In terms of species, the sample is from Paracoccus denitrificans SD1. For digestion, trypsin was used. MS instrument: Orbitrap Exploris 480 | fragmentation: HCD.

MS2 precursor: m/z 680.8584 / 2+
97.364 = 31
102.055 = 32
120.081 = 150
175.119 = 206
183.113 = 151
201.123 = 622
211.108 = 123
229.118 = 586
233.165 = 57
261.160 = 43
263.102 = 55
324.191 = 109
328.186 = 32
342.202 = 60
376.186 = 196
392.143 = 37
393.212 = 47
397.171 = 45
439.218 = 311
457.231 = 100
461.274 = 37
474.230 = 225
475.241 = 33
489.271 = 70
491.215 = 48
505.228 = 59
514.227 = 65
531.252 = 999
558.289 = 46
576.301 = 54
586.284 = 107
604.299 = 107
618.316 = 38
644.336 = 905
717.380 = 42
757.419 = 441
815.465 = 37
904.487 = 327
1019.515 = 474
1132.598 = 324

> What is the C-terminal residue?
It is arginine (R).

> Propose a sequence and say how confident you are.
EVLDFILGPSDR
Confidence: 99%

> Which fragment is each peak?
175.119 y1, 474.230 y4, 531.252 y5, 644.336 y6, 757.419 y7, 904.487 y8, 1019.515 y9, 1132.598 y10, 229.118 b2, 342.202 b3, 457.231 b4, 604.299 b5, 717.380 b6, 514.227 y5-17, 558.289 y10-17^2+, 211.108 b2-18, 324.191 b3-18, 439.218 b4-18, 586.284 b5-18, 102.055 a1, 201.123 a2, 576.301 a5, 233.165 internal-FI-28, 261.160 internal-FI, 263.102 internal-DF, 328.186 internal-VLD, 376.186 internal-LDF, 489.271 internal-LDFI, 120.081 Imm-F

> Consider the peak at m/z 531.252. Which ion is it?
The ion y5 gives the peak at m/z 531.252; it corresponds to the last 5 residues (GPSDR), charge 1+.